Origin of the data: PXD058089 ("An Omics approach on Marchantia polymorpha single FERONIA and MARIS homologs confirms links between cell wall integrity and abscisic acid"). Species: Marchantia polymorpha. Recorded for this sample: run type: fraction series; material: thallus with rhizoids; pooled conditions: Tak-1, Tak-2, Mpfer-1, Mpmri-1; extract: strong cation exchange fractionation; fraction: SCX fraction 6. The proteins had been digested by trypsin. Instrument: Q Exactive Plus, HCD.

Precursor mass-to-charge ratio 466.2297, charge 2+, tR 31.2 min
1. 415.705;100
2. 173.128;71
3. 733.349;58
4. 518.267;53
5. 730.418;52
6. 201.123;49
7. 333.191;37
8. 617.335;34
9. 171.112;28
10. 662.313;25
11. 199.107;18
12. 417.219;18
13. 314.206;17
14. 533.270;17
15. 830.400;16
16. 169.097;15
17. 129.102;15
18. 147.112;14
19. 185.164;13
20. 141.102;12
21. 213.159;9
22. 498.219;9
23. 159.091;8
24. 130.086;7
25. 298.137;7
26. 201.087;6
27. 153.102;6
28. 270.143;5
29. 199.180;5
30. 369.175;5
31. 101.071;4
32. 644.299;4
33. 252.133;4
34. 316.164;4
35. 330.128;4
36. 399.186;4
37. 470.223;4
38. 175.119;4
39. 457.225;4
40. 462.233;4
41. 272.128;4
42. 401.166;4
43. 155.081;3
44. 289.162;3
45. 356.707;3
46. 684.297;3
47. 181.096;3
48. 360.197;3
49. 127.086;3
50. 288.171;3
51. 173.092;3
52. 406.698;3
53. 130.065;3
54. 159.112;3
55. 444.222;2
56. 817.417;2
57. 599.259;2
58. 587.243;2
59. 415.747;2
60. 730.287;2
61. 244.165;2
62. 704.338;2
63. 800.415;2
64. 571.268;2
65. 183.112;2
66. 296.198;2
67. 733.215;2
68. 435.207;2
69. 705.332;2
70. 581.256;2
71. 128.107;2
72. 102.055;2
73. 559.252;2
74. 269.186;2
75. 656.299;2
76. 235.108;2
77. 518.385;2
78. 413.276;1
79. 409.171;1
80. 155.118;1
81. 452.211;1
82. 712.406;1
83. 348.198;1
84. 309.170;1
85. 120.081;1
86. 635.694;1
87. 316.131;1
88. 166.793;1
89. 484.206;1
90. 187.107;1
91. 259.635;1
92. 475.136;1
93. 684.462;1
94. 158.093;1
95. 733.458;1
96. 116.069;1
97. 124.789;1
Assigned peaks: immonium E (102.055); y1-H2O+ (129.102); y1-NH3+ (130.086); int(PA-CO) (141.102); y1+ (147.112); immonium W (159.091); int(PA) (169.097); a2+ (171.112); int(AE-CO) (173.092); b2-H2O+ (181.096); b2+ (199.107); int(AE) (201.087); b3-H2O+ (252.133); b3+ (270.143); int(PAE) (298.137); int(EW) (316.131); y2-NH3+ (316.164); int(EAE) (330.128); y2+ (333.191); int(PAEA) (369.175); b4+ (399.186); int(AEAE) (401.166); y7-H2O++ (406.698); y7++ (415.705); y3-H2O+ (444.222); b5-H2O+ (452.211); parent-H2O++ (457.225); y3+ (462.233); b5+ (470.223); int(PAEAE) (498.219); y4+ (533.270); b6-H2O+ (581.256); y5-H2O+ (644.299); y5+ (662.313); int(PAEAEW) (684.297); y6+ (733.349); y7+ (830.400)
Candidate peptides:
1. TPAEAEWK | 99%
Formula: C42H62N10O14; Theoretical neutral mass: 930.4447 Da; Precursor error: +0.2 ppm; Matched intensity: 52%; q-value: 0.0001
Likely co-fragmented peptide: TVLVTGAGGR/2 at m/z 465.77, with y1+ (175.119); b2+ (201.123); y3+ (289.162); b3+ (314.206); y4+ (360.197); b4+ (413.276); y5+ (417.219); y6+ (518.267); y7+ (617.335); y8+ (730.418)